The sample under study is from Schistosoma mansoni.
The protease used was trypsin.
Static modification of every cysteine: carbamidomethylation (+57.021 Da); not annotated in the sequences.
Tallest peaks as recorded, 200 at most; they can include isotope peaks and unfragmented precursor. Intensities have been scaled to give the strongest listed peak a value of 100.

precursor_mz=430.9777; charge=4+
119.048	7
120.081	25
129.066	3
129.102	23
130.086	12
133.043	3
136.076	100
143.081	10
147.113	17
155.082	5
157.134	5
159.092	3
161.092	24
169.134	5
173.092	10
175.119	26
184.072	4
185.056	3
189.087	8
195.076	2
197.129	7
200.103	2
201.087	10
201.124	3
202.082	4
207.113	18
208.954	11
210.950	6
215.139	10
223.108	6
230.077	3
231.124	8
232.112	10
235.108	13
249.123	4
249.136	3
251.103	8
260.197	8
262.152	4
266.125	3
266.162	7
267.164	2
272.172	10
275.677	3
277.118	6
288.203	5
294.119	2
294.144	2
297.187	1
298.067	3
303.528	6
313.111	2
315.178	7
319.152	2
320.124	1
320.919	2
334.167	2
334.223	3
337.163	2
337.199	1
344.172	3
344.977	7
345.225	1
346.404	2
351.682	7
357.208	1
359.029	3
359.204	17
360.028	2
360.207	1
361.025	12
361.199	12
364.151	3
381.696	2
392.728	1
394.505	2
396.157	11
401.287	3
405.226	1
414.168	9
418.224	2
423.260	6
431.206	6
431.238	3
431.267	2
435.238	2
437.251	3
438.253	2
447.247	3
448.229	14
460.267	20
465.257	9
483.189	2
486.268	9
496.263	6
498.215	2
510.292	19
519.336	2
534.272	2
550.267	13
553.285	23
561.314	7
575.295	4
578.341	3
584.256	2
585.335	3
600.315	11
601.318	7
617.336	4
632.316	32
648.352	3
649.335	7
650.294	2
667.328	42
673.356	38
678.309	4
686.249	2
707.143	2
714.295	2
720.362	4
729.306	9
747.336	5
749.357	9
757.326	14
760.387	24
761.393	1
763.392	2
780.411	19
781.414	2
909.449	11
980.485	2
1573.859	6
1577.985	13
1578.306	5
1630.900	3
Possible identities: {"KHQAIYAEINGHSPR": "secure, 99%"}
Formula: C75H117N25O22; Precursor error: +0.7 ppm; Matched intensity: 30%; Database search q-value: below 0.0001; Protein match: Spectrin alpha chain (A0A5K4F8H0); Protein positions: 827-841; Observed mass: 1719.882 Da; Stretches of unproven order: K1-H2, Q3-A4
Fragment annotation:
m/z 136.076: imm Y
m/z 175.119: y1
m/z 249.136: b2-NH3
m/z 266.162: b2
m/z 267.164: b2 M+1
m/z 272.172: y2
m/z 334.167: y6 2+
m/z 337.163: int(HQA)
m/z 359.204: y3
m/z 360.207: y3 M+1
m/z 364.151: int(YAE)
m/z 447.247: b4-H2O
m/z 448.229: b4-NH3
m/z 465.257: b4
m/z 496.263: y4
m/z 553.285: y5
m/z 561.314: b5-NH3
m/z 578.341: b5
m/z 667.328: y6
m/z 763.392: y7-NH3
m/z 780.411: y7
m/z 781.414: y7 M+1
m/z 909.449: y8
m/z 980.485: y9